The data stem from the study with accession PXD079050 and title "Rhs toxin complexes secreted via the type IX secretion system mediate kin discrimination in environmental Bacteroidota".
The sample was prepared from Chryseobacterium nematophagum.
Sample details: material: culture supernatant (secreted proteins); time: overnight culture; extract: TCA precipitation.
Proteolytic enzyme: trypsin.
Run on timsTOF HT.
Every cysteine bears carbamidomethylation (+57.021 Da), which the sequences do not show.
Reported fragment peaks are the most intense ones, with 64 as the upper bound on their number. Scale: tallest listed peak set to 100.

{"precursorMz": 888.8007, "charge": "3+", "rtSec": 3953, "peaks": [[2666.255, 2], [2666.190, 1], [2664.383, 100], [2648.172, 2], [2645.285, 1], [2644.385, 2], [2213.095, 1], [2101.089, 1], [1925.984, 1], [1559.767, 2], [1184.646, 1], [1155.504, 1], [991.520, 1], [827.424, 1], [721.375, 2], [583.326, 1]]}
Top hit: [Gln->pyro-Glu]-QVIKDYDITTVYHLASLLSGTSEK
Est. probability: 60%
Precursor neutral mass: 2663.380 Da
Peaks accounted for: 721.375 y7; 2213.095 y20; 1559.767 b13; 1925.984 b17-18; 2664.383 precursor